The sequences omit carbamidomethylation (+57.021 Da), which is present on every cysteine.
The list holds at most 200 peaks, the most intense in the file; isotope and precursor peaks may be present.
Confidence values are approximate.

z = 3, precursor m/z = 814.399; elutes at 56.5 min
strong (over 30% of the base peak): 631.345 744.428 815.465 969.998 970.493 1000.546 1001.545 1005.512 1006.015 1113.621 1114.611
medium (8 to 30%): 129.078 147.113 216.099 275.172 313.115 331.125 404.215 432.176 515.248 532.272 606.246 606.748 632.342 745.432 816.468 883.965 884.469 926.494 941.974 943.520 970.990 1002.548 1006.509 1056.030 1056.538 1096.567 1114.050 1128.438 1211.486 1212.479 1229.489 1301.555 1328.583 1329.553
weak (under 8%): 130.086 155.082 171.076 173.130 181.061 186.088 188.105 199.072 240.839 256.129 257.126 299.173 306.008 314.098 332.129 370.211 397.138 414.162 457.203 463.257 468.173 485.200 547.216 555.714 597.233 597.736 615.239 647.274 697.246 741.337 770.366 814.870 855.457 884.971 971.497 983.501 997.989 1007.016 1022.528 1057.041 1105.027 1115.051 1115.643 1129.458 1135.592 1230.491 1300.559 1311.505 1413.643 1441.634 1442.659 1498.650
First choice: TNDTAGDGTTTATVLGQAIVQEGAK with a sodium ion in place of a proton (+21.982 Da); the site is not settled - fairly high, 90%
Protein: Chaperonin GroEL (groEL, P0CB35) | Neutral mass: 2440.175 Da
What each peak is: 130.086 (y_1-NH3), 147.113 (y_1), 186.088 (internal-GQ), 188.105 (a_2), 199.072 (b_2-NH3), 216.099 (b_2), 257.126 (internal-GQA), 275.172 (y_3), 299.173 (internal-LGQ), 313.115 (b_3-H2O), 314.098 (b_3-NH3), 331.125 (b_3), 332.129 (b_3 iso1), 370.211 (internal-LGQA), 404.215 (y_4), 414.162 (b_4-H2O), 432.176 (b_4), 463.257 (y_9-H2O(2+)), 485.200 (b_5-H2O), 515.248 (y_5-NH3), 532.272 (y_5), 631.345 (y_6), 632.342 (y_6 iso1), 697.246 (b_7), 744.428 (y_7), 745.432 (y_7 iso1), 926.494 (y_9-NH3), 943.520 (y_9), 969.998 (y_20(2+)), 970.493 (y_20(2+) iso1), 970.990 (y_20(2+) iso2), 971.497 (y_20(2+) iso3), 983.501 (y_10-NH3), 1000.546 (y_10), 1001.545 (y_10 iso1), 1002.548 (y_10 iso2), 1005.512 (y_21(2+)), 1006.015 (y_21(2+) iso1), 1006.509 (y_21(2+) iso2), 1007.016 (y_21(2+) iso3), 1056.030 (y_22(2+)), 1056.538 (y_22(2+) iso1), 1057.041 (y_22(2+) iso2), 1105.027 (y_23-NH3(2+)), 1113.621 (y_11), 1128.438 (b_12), 1211.486 (b_13-H2O), 1212.479 (b_13-H2O iso1), 1229.489 (b_13), 1230.491 (b_13 iso1), 1300.559 (a_14), 1328.583 (b_14), 1413.643 (a_15), 1441.634 (b_15), 1498.650 (b_16)

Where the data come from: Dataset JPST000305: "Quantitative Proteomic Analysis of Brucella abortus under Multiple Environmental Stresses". The sample is from Brucella abortus. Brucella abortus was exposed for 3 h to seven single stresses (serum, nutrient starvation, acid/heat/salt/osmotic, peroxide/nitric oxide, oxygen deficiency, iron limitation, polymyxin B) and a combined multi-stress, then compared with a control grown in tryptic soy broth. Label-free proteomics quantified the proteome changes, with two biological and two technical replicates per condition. Experimental condition: strain: 104-M; material: cells. Protease for the digest: trypsin. Spectra from Q Exactive.